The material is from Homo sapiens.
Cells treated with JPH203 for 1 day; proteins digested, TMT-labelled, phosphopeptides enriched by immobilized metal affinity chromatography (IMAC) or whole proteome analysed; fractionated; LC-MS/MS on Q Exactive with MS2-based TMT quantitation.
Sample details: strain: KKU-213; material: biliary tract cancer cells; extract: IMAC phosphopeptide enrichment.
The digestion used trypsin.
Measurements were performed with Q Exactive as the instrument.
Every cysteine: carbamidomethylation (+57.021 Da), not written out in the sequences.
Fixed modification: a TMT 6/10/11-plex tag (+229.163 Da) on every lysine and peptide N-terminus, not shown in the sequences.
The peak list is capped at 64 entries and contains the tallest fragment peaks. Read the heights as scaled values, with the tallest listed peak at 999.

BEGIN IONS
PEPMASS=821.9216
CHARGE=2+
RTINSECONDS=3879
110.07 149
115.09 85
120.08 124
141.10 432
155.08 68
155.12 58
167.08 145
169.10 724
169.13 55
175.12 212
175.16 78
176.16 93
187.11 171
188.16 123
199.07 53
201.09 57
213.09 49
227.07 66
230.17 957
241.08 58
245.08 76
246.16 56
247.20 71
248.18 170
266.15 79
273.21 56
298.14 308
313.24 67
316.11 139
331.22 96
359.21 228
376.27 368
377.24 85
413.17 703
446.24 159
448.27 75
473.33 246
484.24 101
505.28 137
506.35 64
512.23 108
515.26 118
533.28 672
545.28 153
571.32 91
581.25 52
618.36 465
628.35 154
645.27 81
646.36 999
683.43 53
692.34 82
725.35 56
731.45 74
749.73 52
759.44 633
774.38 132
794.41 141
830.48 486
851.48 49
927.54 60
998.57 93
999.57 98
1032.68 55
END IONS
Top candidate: ESSIIAPAPAEDVD
Confidence: 99%
Modifications: only the fixed ones
Calculated mass: 1641.8300 Da
Error: -0.8 ppm
Matched intensity: 58%
Protein match: Histone-lysine N-methyltransferase EZH2 (EZH2, Q15910)
Protein positions: 473-486
Observed mass: 1641.829 Da
Termini: one end was not made by the enzyme
Order not shown by the fragments: P9-D14
Ions assigned: 645.27 = y6; 359.21 = b1; 446.24 = b2; 533.28 = b3; 646.36 = b4; 759.44 = b5; 830.48 = b6; 927.54 = b7; 998.57 = b8; 515.26 = b3-H2O; 628.35 = b4-H2O; 331.22 = a1; 505.28 = a3; 618.36 = a4; 731.45 = a5; 266.15 = int. PAP; 298.14 = int. PAE; 316.11 = int. AED; 413.17 = int. PAED; 512.23 = int. PAEDV; 581.25 = int. PAPAED; 230.17 = cleaved tag; 999.57 = b8 isotope